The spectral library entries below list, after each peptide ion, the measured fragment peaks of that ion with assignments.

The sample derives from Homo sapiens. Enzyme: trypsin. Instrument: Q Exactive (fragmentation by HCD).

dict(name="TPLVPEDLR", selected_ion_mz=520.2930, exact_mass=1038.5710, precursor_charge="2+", ions=[(120.081, 16), (129.102, 39), (130.086, 12), (133.086, 18), (136.076, 8), (147.113, 16), (149.045, 7), (158.093, 2, "y(1)-NH3"), (167.056, 30), (168.055, 8), (169.134, 27), (175.119, 17, "y(1)"), (177.113, 8), (183.150, 2), (187.123, 3), (197.129, 19), (199.108, 25, "b(2)"), (200.140, 3), (201.123, 23), (223.063, 2), (225.043, 3), (229.118, 3), (239.095, 7), (260.196, 2), (268.166, 3), (279.134, 2), (281.052, 3), (288.203, 100, "y(2)"), (294.147, 2), (296.161, 17), (298.176, 5), (299.062, 69), (299.078, 2), (301.060, 9), (344.977, 7), (345.977, 14), (358.160, 2, "internal EDL"), (359.029, 6), (360.029, 12), (367.234, 18), (377.884, 2), (377.907, 4), (381.153, 3), (395.229, 14), (403.230, 8, "y(3)"), (415.037, 9), (416.038, 20), (421.182, 3), (421.242, 24, "y(7)(2+)"), (480.318, 8, "a(5)"), (508.314, 3, "b(5)"), (532.273, 29, "y(4)"), (534.267, 3), (554.282, 6), (566.325, 2), (594.372, 3), (633.335, 3), (645.357, 67), (744.360, 2), (744.424, 38), (750.465, 3), (752.381, 11, "b(7)"), (818.442, 3), (841.477, 31, "y(7)")])
Probability correct: 0.95

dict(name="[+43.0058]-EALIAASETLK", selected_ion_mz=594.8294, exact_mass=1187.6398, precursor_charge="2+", ions=[(120.081, 74), (129.102, 38, "y(1)-H2O"), (130.086, 16, "y(1)-NH3"), (136.076, 36), (141.102, 9), (143.118, 10), (145.061, 16, "a(1)"), (147.113, 29, "y(1)"), (155.081, 9), (155.118, 14), (157.097, 12), (157.133, 10), (159.113, 26), (171.113, 9), (172.072, 9), (173.056, 62, "b(1)"), (173.128, 11), (175.119, 30), (183.113, 14), (185.165, 10), (187.108, 13), (187.144, 9), (197.128, 11), (199.180, 13), (200.139, 78), (201.123, 21), (215.139, 11), (226.118, 9), (228.134, 40), (239.094, 8), (242.150, 9), (244.093, 100, "b(2)"), (244.165, 10), (251.121, 9), (272.172, 14), (285.009, 8), (301.114, 23), (329.181, 13, "a(3)"), (341.193, 9), (355.070, 23), (357.068, 11), (357.176, 49, "b(3)"), (361.244, 8, "y(3)"), (414.197, 16), (470.261, 8, "b(4)"), (485.235, 8), (555.361, 10), (560.318, 13), (577.318, 12, "y(5)"), (648.356, 17, "y(6)"), (703.430, 12), (706.388, 26), (719.393, 60, "y(7)"), (777.426, 20), (794.414, 9), (832.477, 35, "y(8)"), (860.497, 20), (861.502, 35), (890.511, 11), (911.530, 9), (952.483, 11), (959.568, 20), (960.568, 40), (1001.475, 8)])
Probability correct: 0.90